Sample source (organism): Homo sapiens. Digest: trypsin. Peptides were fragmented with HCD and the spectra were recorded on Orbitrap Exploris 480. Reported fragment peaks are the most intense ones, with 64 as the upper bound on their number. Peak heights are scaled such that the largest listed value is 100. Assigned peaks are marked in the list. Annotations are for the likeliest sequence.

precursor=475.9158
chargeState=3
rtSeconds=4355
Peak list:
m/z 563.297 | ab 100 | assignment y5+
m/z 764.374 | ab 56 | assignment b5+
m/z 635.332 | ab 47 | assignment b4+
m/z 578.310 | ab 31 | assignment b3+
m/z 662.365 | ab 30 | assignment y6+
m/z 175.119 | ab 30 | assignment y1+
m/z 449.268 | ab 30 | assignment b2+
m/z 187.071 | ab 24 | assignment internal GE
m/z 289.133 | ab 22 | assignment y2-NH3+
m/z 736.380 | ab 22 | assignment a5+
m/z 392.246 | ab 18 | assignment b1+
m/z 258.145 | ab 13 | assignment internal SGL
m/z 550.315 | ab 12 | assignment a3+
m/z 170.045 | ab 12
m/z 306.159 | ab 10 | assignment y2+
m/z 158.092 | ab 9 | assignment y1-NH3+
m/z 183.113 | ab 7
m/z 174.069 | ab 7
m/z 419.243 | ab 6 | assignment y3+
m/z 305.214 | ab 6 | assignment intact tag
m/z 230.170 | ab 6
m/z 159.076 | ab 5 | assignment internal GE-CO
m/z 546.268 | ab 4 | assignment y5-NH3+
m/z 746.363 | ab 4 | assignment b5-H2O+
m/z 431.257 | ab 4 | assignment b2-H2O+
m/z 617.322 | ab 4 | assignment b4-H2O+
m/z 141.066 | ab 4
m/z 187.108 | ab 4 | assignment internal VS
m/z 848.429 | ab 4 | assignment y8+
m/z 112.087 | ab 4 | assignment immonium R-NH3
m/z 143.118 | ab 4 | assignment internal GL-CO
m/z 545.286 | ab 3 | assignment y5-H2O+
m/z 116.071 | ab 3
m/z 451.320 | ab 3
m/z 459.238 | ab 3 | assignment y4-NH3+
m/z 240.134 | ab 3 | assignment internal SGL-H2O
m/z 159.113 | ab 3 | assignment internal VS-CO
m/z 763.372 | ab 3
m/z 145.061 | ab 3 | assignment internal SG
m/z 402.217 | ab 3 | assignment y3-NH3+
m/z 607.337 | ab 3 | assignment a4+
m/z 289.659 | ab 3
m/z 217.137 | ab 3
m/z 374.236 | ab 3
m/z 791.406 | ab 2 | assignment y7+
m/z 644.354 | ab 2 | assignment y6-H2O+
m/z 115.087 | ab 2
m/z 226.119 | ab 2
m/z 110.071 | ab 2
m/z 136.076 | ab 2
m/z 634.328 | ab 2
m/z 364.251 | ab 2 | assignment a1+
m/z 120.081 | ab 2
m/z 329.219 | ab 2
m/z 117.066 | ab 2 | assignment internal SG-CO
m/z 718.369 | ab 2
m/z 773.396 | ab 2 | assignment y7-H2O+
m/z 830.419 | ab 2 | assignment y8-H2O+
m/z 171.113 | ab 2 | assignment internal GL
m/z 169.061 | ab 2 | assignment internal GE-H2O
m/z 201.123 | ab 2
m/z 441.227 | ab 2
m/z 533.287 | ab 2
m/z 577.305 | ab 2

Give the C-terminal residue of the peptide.
The residue is arginine (R).

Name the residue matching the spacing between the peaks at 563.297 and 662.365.
Gap: 99.068 | Match: valine (V) | Residue mass: 99.068

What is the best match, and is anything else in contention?
[TMTpro]-SGEGEVSGLMR (prob. 99%)